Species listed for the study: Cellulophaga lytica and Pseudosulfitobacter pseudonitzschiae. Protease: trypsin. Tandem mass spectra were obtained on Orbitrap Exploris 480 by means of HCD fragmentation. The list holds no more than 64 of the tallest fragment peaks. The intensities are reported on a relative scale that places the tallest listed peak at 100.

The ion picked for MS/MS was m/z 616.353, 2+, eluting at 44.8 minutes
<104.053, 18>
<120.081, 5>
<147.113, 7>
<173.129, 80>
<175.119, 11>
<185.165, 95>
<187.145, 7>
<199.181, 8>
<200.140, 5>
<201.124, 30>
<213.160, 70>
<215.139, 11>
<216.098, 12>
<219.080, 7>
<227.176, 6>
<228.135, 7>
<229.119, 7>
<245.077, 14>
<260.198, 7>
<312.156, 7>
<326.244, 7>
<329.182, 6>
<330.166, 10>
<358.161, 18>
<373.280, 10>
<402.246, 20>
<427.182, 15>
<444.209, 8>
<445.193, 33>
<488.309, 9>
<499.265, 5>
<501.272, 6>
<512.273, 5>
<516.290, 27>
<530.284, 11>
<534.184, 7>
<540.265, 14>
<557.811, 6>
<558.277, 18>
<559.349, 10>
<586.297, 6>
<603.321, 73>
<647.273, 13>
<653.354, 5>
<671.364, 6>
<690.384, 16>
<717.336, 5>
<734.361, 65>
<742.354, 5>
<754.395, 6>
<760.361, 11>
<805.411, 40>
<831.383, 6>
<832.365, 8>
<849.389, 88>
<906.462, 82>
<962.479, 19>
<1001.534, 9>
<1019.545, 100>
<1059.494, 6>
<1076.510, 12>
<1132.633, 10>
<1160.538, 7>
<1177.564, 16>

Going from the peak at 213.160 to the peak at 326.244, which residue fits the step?
Observed difference: 113.084. Matching residue: leucine or isoleucine (L/I). Residue mass: 113.084.

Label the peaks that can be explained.
M immonium = 104.053, y1 = 147.113, a2 = 185.165, b2 = 213.160, y2 = 260.198, int LTD-H2O = 312.156, b3 = 326.244, int LTD = 330.166, y3 = 373.280, y4 = 488.309, y9-H2O++ = 501.272, y10-H2O++ = 557.811, y5 = 559.349, y6 = 690.384, y7 = 805.411, y8 = 906.462, y9-H2O = 1001.534, y9 = 1019.545, y10 = 1132.633

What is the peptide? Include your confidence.
VLLTDMADLLK - 99%